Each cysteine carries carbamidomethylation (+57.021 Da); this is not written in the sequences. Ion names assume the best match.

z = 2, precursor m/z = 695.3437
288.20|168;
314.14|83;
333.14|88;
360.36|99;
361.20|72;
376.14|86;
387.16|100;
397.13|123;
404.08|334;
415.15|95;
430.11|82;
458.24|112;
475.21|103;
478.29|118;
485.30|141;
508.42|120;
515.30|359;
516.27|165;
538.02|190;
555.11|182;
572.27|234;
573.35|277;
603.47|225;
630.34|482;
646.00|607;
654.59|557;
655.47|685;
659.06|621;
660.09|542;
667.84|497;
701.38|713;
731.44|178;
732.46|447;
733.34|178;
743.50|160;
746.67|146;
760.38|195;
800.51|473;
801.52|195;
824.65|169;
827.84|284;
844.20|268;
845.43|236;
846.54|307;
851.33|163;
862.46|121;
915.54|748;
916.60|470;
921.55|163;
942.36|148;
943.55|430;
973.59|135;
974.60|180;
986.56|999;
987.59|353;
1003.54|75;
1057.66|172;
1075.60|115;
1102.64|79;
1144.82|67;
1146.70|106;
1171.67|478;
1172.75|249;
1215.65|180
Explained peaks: y2 288.20; y4 515.30; y5 630.34; y6 701.38; y7 800.51; y8 915.54; y9 986.56; y10 1057.66; y11 1171.67; b3 333.14; b4 404.08; b5 475.21; b8 760.38; b10 1003.54; b11 1102.64; b12 1215.65; b4-NH3 387.16; b6-H2O 572.27; a4 376.14; b5-NH3 or y8²⁺ 458.24; y4 M+1 516.27; y7 M+1 801.52; y8 M+1 916.60; y9 M+1 987.59; y11 M+1 1172.75
Best candidate: AM(+15.99)NAADVADQVLR
Reliability: 99%
Next best: none
Modified residues: oxidation on M2
Elemental formula: C56H96N18O21S
Bonds covered: 11 of 12
Residues the ladder does not order: A1-M2

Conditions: Sample origin: Arabidopsis thaliana. The protease here was trypsin. Mass spectrometer used: LTQ Orbitrap Velos. Fragment m/z values are accurate only to about 0.5.